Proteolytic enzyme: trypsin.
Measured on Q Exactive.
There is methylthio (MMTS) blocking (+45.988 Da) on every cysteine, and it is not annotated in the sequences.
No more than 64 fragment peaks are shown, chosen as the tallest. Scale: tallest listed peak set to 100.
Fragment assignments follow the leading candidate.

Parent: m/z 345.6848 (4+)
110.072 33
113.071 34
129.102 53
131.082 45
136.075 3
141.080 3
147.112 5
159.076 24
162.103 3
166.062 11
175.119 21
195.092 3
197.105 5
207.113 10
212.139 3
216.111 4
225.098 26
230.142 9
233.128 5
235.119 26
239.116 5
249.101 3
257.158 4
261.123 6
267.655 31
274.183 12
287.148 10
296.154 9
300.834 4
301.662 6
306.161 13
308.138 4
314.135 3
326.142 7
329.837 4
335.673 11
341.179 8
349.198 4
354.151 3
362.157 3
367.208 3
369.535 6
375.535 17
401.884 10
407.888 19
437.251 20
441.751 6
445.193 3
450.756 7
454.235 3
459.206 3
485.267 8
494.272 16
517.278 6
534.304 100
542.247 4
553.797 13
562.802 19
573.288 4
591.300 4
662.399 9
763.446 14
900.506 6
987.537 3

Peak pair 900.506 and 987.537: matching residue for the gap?
Peak-to-peak difference 87.031; matches serine (S), residue mass 87.032.

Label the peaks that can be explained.
110.072: Imm-H, 131.082: a2, 136.075: Imm-Y, 159.076: b2, 175.119: y1, 197.105: int(HS-CO), 225.098: int(HS), 233.128: int(PY-CO), 235.119: int(PH), 239.116: int(HT), 257.158: y2-NH3, 261.123: int(PY), 267.655: y4²⁺, 341.179: parent-H2O⁴⁺, 349.198: int(HTK-H2O), 362.157: int(HSH), 367.208: int(HTK), 375.535: y9³⁺, 407.888: y10³⁺, 437.251: y3, 441.751: y7-H2O²⁺, 450.756: y7²⁺, 485.267: y8-H2O²⁺, 494.272: y8²⁺, 517.278: y4-NH3, 534.304: y4, 553.797: y9-H2O²⁺, 562.802: y9²⁺, 662.399: y5, 763.446: y6, 900.506: y7, 987.537: y8

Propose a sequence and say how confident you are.
* GTPHSHTKPYVR: 99%

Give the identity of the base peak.
m/z 534.304 is due to y4, that is, the last 4 residues (PYVR), charge 1+.